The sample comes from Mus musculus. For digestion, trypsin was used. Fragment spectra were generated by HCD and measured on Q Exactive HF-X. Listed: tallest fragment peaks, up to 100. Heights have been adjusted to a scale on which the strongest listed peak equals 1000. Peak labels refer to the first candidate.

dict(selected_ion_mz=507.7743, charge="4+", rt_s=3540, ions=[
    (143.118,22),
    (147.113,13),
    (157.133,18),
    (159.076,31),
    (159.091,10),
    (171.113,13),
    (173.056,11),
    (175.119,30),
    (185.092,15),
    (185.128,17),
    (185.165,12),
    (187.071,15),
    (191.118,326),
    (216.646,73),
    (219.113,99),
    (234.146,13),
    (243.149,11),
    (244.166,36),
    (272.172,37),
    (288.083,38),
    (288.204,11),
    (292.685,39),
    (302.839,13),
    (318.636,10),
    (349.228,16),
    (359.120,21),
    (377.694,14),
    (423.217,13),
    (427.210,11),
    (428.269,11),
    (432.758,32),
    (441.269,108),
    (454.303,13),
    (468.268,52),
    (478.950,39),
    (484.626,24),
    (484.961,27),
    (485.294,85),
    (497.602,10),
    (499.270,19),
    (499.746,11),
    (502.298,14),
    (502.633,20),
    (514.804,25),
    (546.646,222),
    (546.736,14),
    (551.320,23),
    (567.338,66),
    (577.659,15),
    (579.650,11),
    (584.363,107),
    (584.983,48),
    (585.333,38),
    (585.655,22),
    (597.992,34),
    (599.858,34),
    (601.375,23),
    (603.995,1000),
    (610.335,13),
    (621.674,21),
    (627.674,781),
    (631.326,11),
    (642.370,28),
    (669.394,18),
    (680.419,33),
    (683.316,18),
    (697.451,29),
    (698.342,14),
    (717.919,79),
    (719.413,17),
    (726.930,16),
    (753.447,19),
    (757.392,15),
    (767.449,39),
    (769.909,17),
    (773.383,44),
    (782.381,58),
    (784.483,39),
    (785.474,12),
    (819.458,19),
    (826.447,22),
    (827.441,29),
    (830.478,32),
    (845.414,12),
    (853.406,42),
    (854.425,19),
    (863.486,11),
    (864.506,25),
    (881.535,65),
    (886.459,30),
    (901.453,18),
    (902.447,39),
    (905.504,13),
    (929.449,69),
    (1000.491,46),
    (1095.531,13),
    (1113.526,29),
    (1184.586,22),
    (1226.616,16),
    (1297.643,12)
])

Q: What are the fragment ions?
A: 175.119: y1, 272.172: y2, 428.269: y3, 485.294: y4, 243.149: y4++, 584.363: y5, 292.685: y5++, 697.451: y6, 349.228: y6++, 784.483: y7, 881.535: y8, 441.269: y8++, 514.804: y9++, 599.858: y11++, 484.626: y13+++, 819.458: y15++, 546.646: y15+++, 584.983: y16+++, 603.995: y17+++, 627.674: y18+++, 219.113: b2, 1000.491: b10, 468.268: y4-NH3, 567.338: y5-NH3, 680.419: y6-NH3, 767.449: y7-NH3, 864.506: y8-NH3, 432.758: y8-NH3++, 669.394: y12-NH3++, 717.919: y13-NH3++, 753.447: y14-NH3++, 191.118: a2, 143.118: internal AV-CO, 159.076: internal DA-CO, 171.113: internal AV, 173.056: internal GD, 185.092: internal PS, 187.071: internal DA, 288.083: internal GDD, 359.120: internal AGDD, 484.961: y13+++ M+1

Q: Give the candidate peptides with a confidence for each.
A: FAGDDAPRAVFPSIVGRPR
Confidence in the match: confident

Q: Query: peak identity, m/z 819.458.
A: The identity of the m/z 819.458 peak is y15++: the last 15 residues (DAPRAVFPSIVGRPR), charge 2+.